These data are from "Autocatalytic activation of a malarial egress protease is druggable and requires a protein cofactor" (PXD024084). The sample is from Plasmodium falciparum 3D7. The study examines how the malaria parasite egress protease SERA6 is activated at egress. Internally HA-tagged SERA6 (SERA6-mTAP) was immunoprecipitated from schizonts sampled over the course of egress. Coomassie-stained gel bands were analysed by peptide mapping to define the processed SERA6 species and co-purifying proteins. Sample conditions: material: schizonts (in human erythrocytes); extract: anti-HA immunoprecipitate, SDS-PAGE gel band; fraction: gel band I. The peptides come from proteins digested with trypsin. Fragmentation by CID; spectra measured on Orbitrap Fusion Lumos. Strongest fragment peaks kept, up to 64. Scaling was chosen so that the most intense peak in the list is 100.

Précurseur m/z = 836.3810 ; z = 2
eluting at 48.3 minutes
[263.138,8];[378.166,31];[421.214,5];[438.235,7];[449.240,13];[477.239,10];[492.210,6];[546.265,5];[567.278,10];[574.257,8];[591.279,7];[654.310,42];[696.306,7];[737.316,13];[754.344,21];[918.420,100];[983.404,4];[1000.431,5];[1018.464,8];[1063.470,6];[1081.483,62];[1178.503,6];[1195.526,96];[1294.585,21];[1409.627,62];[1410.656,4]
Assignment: YVDVNYTYSEQYK (prob. 99%)
Chemical formula: C77H106N16O26; Calculated mass: 1670.7464 Da; Share of listed intensity explained: 98%; Cleavages seen: 8 of 12; Protein: Merozoite surface protein MSA180 (PF3D7_1014100, Q8IJQ4); Residues: 640-652; Taxon: Plasmodium falciparum; Measured neutral mass: 1670.747 Da; Peptide ends: one end was not made by the enzyme
Fragment matches:
[263.138,8] = b2;[378.166,31] = b3;[421.214,5] = y3-NH3;[438.235,7] = y3;[449.240,13] = a4;[477.239,10] = b4;[492.210,6] = int. DVNY;[546.265,5] = ?;[567.278,10] = y4;[574.257,8] = b5-NH3;[591.279,7] = b5;[654.310,42] = y5;[696.306,7] = y11-H2O++;[737.316,13] = b6-NH3;[754.344,21] = b6;[918.420,100] = y7;[983.404,4] = ?;[1000.431,5] = b8-H2O;[1018.464,8] = b8;[1063.470,6] = y8-H2O;[1081.483,62] = y8;[1178.503,6] = y9-NH3;[1195.526,96] = y9;[1294.585,21] = y10;[1409.627,62] = y11;[1410.656,4] = ?